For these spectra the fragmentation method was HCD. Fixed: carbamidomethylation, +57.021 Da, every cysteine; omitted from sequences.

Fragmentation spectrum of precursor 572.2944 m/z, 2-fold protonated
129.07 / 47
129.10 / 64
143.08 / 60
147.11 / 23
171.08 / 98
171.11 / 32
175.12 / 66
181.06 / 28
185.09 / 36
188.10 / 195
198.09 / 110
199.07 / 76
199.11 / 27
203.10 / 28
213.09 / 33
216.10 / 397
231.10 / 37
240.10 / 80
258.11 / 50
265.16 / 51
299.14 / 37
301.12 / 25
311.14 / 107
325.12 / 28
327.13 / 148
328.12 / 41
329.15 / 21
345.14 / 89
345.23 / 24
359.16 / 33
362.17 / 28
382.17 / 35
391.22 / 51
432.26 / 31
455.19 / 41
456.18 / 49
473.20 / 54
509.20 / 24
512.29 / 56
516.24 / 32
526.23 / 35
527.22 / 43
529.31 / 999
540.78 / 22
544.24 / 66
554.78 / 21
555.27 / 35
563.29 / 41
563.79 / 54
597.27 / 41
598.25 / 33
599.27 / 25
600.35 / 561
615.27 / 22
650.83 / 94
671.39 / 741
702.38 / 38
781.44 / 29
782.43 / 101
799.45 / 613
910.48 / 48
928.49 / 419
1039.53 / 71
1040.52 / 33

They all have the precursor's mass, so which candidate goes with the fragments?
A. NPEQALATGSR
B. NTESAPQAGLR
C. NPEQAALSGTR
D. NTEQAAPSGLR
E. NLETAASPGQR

Option D. The counts of b and y ions that match are 1 for A, 6 for B, 1 for C, 14 for D and 1 for E.

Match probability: 0.99
Assignments: int. AA (143.08) | int. GL (171.11) | y1 (175.12) | int. PS (185.09) | a2 (188.10) | b2-H2O (198.09) | b2-NH3 (199.07) | int. TE-CO (203.10) | int. TE-H2O (213.09) | b2 (216.10) | int. TE (231.10) | int. EQ-H2O (240.10) | int. EQ (258.11) | y5++ (265.16) | int. EQA-H2O (311.14) | b3-H2O (327.13) | b3-NH3 (328.12) | int. EQA (329.15) | b3 (345.14) | y3 (345.23) | int. TEQ (359.16) | y8-H2O++ (391.22) | y4 (432.26) | b4-H2O (455.19) | b4-NH3 (456.18) | b4 (473.20) | y5-NH3 (512.29) | b5-H2O (526.23) | b5-NH3 (527.22) | y5 (529.31) | b5 (544.24) | parent-H2O++ (563.29) | parent-NH3++ (563.79) | b6-H2O (597.27) | b6-NH3 (598.25) | y6 (600.35) | b6 (615.27) | y7 (671.39) | y8-H2O (781.44) | y8-NH3 (782.43) | y8 (799.45) | y9-H2O (910.48) | y9 (928.49)